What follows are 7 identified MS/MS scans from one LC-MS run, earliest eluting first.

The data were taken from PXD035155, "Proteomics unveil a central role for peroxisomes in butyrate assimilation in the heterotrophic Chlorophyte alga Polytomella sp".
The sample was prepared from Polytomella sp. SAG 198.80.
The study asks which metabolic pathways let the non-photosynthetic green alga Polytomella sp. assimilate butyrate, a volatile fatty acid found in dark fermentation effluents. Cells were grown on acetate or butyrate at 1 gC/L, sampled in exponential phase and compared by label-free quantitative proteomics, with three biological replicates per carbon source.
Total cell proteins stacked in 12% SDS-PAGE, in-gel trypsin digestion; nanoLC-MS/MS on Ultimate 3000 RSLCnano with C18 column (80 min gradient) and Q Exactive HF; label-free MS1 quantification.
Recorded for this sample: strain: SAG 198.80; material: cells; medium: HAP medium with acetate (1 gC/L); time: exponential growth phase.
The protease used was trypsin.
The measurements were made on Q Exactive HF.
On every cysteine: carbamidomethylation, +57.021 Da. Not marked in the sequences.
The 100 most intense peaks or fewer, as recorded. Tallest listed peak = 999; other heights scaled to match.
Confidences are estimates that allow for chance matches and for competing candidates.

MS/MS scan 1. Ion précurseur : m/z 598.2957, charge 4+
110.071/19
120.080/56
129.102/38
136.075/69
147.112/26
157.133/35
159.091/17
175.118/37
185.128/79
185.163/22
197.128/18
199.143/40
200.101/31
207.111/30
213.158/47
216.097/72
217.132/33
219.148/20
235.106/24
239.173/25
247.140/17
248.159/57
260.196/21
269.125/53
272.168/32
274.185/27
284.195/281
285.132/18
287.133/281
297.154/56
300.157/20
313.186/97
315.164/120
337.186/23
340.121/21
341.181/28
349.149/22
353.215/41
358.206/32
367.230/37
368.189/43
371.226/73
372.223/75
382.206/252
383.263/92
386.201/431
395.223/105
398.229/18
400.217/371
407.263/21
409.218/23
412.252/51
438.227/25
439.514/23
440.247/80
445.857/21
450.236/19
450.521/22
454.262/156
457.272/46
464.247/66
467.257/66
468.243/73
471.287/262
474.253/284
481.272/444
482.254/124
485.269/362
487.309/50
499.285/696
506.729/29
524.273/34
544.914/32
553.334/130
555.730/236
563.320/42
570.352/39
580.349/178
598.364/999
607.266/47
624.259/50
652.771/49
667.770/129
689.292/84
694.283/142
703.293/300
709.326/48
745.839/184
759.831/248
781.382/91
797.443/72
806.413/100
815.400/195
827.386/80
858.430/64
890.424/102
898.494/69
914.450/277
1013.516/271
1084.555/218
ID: YANPFPAPVDHSALLATLPETK plus a calcium ion in place of two protons (+37.947 Da), site not determined
Conf.: 90%
Interpreted peaks:
| m/z | ion |
|---|---|
| 110.07 | Imm-H |
| 120.08 | Imm-F |
| 129.10 | y1-H2O |
| 136.08 | Imm-Y |
| 147.11 | y1 |
| 207.11 | a2 |
| 235.11 | b2 |
| 248.16 | y2 |
| 349.15 | b3 |
| 474.25 | y4 |
| 563.32 | y11-H2O++ |
| 624.26 | b11++ |
| 667.77 | b12++ |
| 694.28 | b13-H2O++ |
| 703.29 | b13++ |
| 759.83 | b14++ |
| 815.40 | y15++ |

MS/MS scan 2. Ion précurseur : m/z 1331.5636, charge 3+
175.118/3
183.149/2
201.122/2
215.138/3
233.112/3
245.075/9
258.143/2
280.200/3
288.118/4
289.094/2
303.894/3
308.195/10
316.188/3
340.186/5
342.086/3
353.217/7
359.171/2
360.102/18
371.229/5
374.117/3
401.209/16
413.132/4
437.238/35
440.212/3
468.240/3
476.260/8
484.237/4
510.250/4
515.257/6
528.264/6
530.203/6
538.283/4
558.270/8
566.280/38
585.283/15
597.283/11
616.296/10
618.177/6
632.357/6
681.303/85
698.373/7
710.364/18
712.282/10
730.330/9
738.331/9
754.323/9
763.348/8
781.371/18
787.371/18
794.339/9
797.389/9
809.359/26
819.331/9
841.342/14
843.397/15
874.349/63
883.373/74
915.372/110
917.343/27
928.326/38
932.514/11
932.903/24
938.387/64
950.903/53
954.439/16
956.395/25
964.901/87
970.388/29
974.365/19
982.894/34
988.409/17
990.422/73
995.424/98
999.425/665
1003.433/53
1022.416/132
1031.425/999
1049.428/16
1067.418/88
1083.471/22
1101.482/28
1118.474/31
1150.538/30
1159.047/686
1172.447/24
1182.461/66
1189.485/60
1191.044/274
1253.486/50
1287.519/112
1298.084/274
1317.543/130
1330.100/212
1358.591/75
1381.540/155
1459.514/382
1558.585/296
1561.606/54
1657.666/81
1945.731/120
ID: LGLSIDEDEEGEAVDEDLPPLEEDGAADEGSRM(ox)EEVD at M+2
Conf.: 90%
PTMs: oxidation on M33
Formula: C162H252N40O75S
Interpreted peaks:
| m/z | ion |
|---|---|
| 233.11 | y2 |
| 258.14 | internal-GLS |
| 308.20 | internal-LPP |
| 340.19 | internal-PLE |
| 353.22 | b4-H2O |
| 360.10 | internal-DED |
| 371.23 | b4 |
| 374.12 | internal-EDE |
| 437.24 | internal-PPLE |
| 566.28 | internal-PPLEE |
| 681.30 | internal-PPLEED |
| 710.36 | b7-H2O |
| 730.33 | y6-CH4SO |
| 794.34 | y6 |
| 843.40 | b8 |
| 938.39 | y8 |
| 950.90 | y18-CH4SO++ |
| 954.44 | b9-H2O |
| 974.37 | y18-NH3++ |
| 982.89 | y18++ |
| 999.43 | y19-CH4SO++ |
| 1022.42 | y19-H2O++ |
| 1031.43 | y19++ |
| 1049.43 | y9-H2O |
| 1067.42 | y9 |
| 1083.47 | b10-H2O |
| 1101.48 | b10 |
| 1182.46 | y10 |
| 1189.49 | y11-CH4SO |
| 1253.49 | y11 |
| 1317.54 | y13-CH4SO |
| 1358.59 | b13 |
| 1381.54 | y13 |
| 1561.61 | y15-CH4SO |

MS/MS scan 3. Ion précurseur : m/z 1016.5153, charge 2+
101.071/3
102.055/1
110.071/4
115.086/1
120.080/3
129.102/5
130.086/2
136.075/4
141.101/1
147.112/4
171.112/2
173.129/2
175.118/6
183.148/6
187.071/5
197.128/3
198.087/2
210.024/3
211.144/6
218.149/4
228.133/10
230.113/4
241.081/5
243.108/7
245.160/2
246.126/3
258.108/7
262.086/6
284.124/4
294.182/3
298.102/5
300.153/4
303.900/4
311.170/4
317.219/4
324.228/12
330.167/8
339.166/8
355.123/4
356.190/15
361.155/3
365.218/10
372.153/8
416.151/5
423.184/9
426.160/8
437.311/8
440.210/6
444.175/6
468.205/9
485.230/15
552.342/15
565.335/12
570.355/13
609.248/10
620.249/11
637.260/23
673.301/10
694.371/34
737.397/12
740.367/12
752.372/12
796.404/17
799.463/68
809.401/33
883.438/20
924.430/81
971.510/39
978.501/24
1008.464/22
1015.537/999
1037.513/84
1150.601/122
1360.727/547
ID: LNQEGEPILIDDESLFAK at M+1
Conf.: 99%
PTMs: none
Formula: C90H143N21O32
Interpreted peaks:
| m/z | ion |
|---|---|
| 101.07 | Imm-Q |
| 102.06 | Imm-E |
| 120.08 | Imm-F |
| 129.10 | y1-H2O |
| 130.09 | y1-NH3 |
| 147.11 | y1 |
| 183.15 | internal-PI-CO |
| 187.07 | internal-EG |
| 211.14 | internal-PI |
| 218.15 | y2 |
| 228.13 | b2 |
| 230.11 | internal-QE-CO |
| 243.11 | internal-NQ |
| 258.11 | internal-QE |
| 284.12 | internal-GEP |
| 324.23 | internal-PIL |
| 330.17 | internal-ESL |
| 339.17 | b3-NH3 |
| 356.19 | b3 |
| 365.22 | y3 |
| 437.31 | internal-PILI |
| 468.21 | b4-NH3 |
| 485.23 | b4 |
| 565.34 | y5 |
| 694.37 | y6 |
| 809.40 | y7 |
| 924.43 | y8 |
| 1037.51 | y9 |
| 1150.60 | y10 |
| 1360.73 | y12 |

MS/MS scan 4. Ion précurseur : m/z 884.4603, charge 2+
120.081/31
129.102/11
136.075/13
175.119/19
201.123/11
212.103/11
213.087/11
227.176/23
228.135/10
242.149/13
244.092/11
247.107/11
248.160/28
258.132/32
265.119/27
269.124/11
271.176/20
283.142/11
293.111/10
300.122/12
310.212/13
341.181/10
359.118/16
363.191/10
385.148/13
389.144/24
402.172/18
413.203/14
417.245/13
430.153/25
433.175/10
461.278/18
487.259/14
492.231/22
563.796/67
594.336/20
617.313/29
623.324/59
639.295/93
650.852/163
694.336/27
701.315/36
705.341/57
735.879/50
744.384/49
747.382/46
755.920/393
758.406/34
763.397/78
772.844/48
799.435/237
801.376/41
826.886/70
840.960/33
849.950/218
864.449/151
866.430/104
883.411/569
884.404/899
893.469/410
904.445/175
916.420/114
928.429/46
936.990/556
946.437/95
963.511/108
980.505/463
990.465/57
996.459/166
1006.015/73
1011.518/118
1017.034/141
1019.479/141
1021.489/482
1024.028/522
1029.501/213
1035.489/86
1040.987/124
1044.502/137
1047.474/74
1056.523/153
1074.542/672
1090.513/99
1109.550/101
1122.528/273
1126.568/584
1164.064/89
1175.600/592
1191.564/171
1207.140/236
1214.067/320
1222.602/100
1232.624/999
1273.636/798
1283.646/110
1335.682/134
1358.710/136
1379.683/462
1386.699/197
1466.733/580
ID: GAGLSFGPDVTQAFLER at M+3
Conf.: 98%
PTMs: none
Formula: C79H121N21O25
Interpreted peaks:
| m/z | ion |
|---|---|
| 120.08 | Imm-F |
| 175.12 | y1 |
| 242.15 | internal-AGL |
| 413.20 | internal-PDVT |
| 417.25 | y3 |
| 763.40 | y6 |
| 864.45 | y7 |
| 963.51 | y8 |
| 1175.60 | y10 |
| 1232.62 | y11 |
| 1379.68 | y12 |
| 1466.73 | y13 |

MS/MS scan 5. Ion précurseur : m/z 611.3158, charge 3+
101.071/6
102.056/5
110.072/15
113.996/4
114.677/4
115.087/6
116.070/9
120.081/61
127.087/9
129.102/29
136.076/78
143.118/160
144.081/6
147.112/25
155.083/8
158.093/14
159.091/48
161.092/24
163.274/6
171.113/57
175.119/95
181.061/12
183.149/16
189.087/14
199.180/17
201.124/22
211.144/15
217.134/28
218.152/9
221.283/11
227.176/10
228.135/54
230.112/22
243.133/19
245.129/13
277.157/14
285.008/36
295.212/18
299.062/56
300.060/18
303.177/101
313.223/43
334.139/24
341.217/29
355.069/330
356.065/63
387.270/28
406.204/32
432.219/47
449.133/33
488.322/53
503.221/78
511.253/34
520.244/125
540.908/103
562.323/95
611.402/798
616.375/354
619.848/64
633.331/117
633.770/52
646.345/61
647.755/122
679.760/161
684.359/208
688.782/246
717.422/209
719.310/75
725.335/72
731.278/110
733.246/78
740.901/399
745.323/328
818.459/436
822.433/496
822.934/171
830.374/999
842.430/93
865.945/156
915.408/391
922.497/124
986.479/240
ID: TSYLEDIAVTTGATLVR plus a sodium ion in place of a proton (+21.982 Da), site not determined
Conf.: 90%
Interpreted peaks:
| m/z | ion |
|---|---|
| 102.06 | Imm-E |
| 136.08 | Imm-Y |
| 143.12 | internal-AV-CO |
| 158.09 | y1-NH3 |
| 161.09 | a2 |
| 171.11 | internal-AV |
| 175.12 | y1 |
| 189.09 | b2 |
| 201.12 | internal-VT |
| 230.11 | internal-TGA |
| 243.13 | internal-LE |
| 277.16 | internal-YL |
| 334.14 | b3-H2O |
| 387.27 | y3 |
| 488.32 | y4 |
| 616.38 | y6 |
| 619.85 | y12++ |
| 684.36 | y13++ |
| 717.42 | y7 |
| 731.28 | b6 |
| 740.90 | y14++ |
| 818.46 | y8 |
| 822.43 | y15++ |
| 822.93 | y15++ 13C |
| 865.95 | y16++ |
| 915.41 | b8 |

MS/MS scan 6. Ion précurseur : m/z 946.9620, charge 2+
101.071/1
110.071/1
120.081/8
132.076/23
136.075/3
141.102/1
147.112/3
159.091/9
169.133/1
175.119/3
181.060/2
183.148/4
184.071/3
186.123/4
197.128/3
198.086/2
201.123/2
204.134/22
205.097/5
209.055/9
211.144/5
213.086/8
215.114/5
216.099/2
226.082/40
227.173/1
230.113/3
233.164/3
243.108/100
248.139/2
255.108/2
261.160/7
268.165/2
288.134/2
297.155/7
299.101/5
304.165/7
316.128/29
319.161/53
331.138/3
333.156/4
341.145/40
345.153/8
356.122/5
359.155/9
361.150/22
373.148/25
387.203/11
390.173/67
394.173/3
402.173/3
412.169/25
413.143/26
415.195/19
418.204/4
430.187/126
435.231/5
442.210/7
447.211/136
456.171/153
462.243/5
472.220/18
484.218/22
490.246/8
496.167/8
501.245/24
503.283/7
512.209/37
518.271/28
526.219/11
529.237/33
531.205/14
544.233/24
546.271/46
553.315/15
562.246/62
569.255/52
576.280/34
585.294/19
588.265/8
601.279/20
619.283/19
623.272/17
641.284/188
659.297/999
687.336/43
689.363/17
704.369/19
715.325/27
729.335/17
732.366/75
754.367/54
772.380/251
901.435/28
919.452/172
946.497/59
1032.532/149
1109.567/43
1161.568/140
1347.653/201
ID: NQFGVWELFLPDQN(deam)GK
Conf.: 99%
PTMs: deamidation on N14
Formula: C88H125N21O26
Interpreted peaks:
| m/z | ion |
|---|---|
| 101.07 | Imm-Q |
| 120.08 | Imm-F |
| 147.11 | y1 |
| 159.09 | Imm-W |
| 183.15 | internal-LP-CO |
| 186.12 | y2-H2O |
| 204.13 | y2 |
| 205.10 | internal-FG |
| 211.14 | internal-LP |
| 213.09 | internal-PD |
| 215.11 | a2 |
| 226.08 | b2-NH3 |
| 233.16 | internal-LF-CO |
| 243.11 | b2 |
| 261.16 | internal-LF |
| 288.13 | internal-WE-CO |
| 304.17 | internal-FGV |
| 316.13 | internal-WE |
| 319.16 | y3 |
| 333.16 | internal-QFG |
| 341.15 | internal-PDQ |
| 373.15 | b3-NH3 |
| 390.17 | b3 |
| 415.20 | internal-VWE |
| 430.19 | y4-NH3 |
| 456.17 | internal-PDQN(deam) |
| 472.22 | internal-GVWE |
| 490.25 | internal-FGVW |
| 503.28 | internal-ELFL |
| 518.27 | a5 |
| 529.24 | b5-NH3 |
| 544.23 | y5-H2O |
| 546.27 | b5 |
| 562.25 | y5 |
| 576.28 | internal-WELF |
| 641.28 | y6-H2O |
| 659.30 | y6 |
| 715.33 | b6-NH3 |
| 754.37 | y7-H2O |
| 772.38 | y7 |
| 901.44 | y8-H2O |
| 919.45 | y8 |
| 1032.53 | y9 |
| 1161.57 | y10 |
| 1347.65 | y11 |

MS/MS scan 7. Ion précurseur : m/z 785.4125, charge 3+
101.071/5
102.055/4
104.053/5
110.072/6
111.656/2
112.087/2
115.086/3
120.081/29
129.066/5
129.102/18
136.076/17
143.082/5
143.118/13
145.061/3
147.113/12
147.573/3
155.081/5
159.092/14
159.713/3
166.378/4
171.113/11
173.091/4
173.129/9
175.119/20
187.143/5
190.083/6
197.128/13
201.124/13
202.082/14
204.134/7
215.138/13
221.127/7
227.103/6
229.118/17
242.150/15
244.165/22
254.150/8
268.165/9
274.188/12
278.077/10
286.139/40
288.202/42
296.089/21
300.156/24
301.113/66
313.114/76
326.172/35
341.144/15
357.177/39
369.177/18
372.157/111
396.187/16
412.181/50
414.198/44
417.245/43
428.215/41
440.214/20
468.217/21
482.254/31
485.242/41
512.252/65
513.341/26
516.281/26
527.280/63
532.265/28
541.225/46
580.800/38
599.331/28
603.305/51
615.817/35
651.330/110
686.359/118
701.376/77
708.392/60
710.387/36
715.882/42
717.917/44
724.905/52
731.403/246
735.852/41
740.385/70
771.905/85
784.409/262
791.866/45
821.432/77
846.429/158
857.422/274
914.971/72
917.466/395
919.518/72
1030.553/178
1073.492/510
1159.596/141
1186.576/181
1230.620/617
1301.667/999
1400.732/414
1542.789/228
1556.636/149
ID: LN(deam)GQLADVAAVAAELADKADELR
Conf.: 98%
PTMs: deamidation on N2
Formula: C100H168N28O37
Interpreted peaks:
| m/z | ion |
|---|---|
| 101.07 | Imm-Q |
| 102.06 | Imm-E |
| 112.09 | Imm-R-NH3 |
| 115.09 | internal-AA-CO |
| 143.08 | internal-AA |
| 143.12 | internal-VA-CO |
| 171.11 | internal-VA |
| 175.12 | y1 |
| 201.12 | a2 |
| 229.12 | b2 |
| 242.15 | internal-QL |
| 286.14 | b3 |
| 288.20 | y2 |
| 300.16 | internal-LAD |
| 301.11 | internal-N(deam)GQ |
| 357.18 | internal-ADVA |
| 396.19 | b4-H2O |
| 414.20 | b4 |
| 417.25 | y3 |
| 428.22 | internal-QLAD |
| 527.28 | b5 |
| 532.27 | y4 |
| 603.31 | y5 |
| 615.82 | y11++ |
| 651.33 | y12++ |
| 731.40 | y6 |
| 771.91 | y15++ |
| 821.43 | y16++ |
| 846.43 | y7 |
| 917.47 | y8 |
| 1030.55 | y9 |
| 1159.60 | y10 |
| 1230.62 | y11 |
| 1301.67 | y12 |
| 1400.73 | y13 |
| 1542.79 | y15 |